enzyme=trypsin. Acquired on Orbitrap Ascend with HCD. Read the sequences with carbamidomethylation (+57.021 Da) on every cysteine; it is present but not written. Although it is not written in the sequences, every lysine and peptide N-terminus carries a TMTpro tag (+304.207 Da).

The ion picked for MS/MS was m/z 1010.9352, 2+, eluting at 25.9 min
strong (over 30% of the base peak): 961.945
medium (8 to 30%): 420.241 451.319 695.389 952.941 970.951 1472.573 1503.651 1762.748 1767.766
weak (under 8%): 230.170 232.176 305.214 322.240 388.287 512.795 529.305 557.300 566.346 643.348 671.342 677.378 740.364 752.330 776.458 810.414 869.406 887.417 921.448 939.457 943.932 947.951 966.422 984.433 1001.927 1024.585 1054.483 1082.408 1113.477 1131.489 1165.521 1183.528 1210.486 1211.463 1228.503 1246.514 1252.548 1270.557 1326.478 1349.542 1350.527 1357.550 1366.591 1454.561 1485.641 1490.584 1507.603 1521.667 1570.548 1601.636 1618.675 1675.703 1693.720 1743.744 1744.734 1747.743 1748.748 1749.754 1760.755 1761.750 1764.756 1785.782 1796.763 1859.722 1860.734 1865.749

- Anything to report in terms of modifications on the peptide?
  Yes, this peptide has phosphorylation on S4.

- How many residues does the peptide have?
  The peptide has 11 residues.

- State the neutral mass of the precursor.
  Result 2019.856 Da; calc: (m/z − 1.00728) × 2.

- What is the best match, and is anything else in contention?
  DHNS(+79.97)EDEDEDK
Confidence: 99%

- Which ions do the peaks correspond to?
  305.214 tag ion
420.241 b1
451.319 y1
529.305 a2
557.300 b2
566.346 y2
643.348 a3
671.342 b3
677.378 y3-H2O
695.389 y3
740.364 b4-H3PO4
752.330 y10-H3PO4++
810.414 y4
869.406 b5-H3PO4
921.448 y5-H2O
939.457 y5
961.945 precursor-H3PO4++
984.433 b6-H3PO4
1001.927 precursor-H2O++
1054.483 y6
1082.408 b6
1113.477 b7-H3PO4
1165.521 y7-H2O
1183.528 y7
1211.463 b7
1228.503 b8-H3PO4
1252.548 y8-H3PO4
1326.478 b8
1350.527 y8
1357.550 b9-H3PO4
1366.591 y9-H3PO4
1472.573 b10-H3PO4
1503.651 y10-H3PO4
1570.548 b10
1601.636 y10

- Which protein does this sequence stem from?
  Pre-mRNA-splicing factor SLU7 (SLU7, O95391), residues 232 to 242.

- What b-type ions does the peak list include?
  b1, b2, b3, b6, b7, b8 and b10.

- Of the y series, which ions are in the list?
  y1, y2, y3, y4, y5, y6, y7, y8 and y10.